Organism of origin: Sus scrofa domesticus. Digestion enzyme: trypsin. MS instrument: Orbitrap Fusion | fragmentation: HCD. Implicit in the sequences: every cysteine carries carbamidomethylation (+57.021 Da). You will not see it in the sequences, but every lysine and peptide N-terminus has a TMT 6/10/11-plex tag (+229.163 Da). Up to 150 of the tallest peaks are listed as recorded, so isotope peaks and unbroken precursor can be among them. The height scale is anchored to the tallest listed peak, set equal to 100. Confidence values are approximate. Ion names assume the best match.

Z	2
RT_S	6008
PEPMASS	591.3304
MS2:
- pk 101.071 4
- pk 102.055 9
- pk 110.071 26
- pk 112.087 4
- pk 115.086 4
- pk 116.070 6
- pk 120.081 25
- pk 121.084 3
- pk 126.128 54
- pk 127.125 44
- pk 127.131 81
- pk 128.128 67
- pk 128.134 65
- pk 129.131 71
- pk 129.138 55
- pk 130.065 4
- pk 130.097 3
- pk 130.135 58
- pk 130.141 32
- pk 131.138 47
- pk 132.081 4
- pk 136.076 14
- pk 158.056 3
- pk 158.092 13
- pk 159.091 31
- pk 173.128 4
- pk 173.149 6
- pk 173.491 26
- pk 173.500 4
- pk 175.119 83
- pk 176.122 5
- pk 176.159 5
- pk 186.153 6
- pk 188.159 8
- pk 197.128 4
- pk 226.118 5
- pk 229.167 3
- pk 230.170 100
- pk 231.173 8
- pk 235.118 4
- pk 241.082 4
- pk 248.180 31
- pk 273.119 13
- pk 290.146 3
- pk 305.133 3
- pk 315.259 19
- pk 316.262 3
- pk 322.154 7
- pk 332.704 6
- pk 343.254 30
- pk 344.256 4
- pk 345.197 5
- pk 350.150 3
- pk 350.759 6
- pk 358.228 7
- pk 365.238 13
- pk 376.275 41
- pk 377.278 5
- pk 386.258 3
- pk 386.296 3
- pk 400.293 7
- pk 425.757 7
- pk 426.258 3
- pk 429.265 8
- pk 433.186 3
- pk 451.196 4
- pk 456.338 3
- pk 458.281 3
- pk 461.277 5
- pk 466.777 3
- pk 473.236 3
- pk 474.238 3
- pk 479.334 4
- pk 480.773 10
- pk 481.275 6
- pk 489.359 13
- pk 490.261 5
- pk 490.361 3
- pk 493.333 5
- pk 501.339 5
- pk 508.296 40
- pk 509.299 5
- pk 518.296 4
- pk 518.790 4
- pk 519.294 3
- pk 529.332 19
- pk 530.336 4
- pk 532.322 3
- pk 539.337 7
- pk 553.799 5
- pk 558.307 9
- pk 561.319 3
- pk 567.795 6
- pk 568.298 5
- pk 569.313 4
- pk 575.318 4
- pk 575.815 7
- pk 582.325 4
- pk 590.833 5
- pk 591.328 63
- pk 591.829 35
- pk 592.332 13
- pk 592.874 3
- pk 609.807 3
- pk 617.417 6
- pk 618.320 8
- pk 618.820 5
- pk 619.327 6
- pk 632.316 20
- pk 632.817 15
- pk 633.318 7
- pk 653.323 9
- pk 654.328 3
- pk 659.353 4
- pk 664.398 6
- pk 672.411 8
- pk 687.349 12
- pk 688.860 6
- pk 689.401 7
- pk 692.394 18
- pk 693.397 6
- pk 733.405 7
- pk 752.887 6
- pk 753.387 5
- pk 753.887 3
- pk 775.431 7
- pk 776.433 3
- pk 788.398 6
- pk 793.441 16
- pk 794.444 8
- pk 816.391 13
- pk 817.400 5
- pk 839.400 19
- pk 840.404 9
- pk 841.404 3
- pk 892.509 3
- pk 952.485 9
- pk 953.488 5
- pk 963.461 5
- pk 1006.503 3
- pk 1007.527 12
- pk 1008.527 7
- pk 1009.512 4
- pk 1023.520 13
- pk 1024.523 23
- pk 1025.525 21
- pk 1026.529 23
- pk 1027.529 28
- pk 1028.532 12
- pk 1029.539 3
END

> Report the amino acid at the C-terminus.
That is arginine (R).

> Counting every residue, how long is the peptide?
The peptide has 7 residues.

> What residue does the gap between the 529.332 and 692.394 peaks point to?
The gap amounts to 163.062; the matching residue is tyrosine (Y) at residue mass 163.063.

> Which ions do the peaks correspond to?
175.119 is y1 +R; 290.146 is y2 +D; 490.261 is y4 +TV; 653.323 is y5 +Y; 839.400 is y6 +W; 343.254 is b1 +L; 529.332 is b2 +W; 692.394 is b3 +Y; 793.441 is b4 +T; 892.509 is b5 +V; 1007.527 is b6 +D; 158.092 is y1-NH3; 273.119 is y2-NH3; 473.236 is y4-NH3; 775.431 is b4-H2O; 315.259 is a1; 501.339 is a2; 664.398 is a3; 582.325 is p-H2O++; 591.328 is p++; 433.186 is WYT-H2O internal; 451.196 is WYT internal; 112.087 is immonium R-NH3; 136.076 is immonium Y; 159.091 is immonium W; 230.170 is cleaved tag; 126.128 is tag reporter; 127.125 is tag reporter; 127.131 is tag reporter; 128.128 is tag reporter; 128.134 is tag reporter; 129.131 is tag reporter; 129.138 is tag reporter; 130.135 is tag reporter; 130.141 is tag reporter; 131.138 is tag reporter; 176.122 is y1 isotope; 231.173 is cleaved tag isotope; 316.262 is a1 isotope; 344.256 is b1 isotope; 530.336 is b2 isotope; 591.829 is p++ isotope; 592.332 is p++ 2nd isotope; 654.328 is y5 isotope; 693.397 is b3 isotope; 776.433 is b4-H2O isotope; 794.444 is b4 isotope; 840.404 is y6 isotope; 841.404 is y6 2nd isotope; 1008.527 is b6 isotope

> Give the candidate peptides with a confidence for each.
1) LWYTVDR [0.99]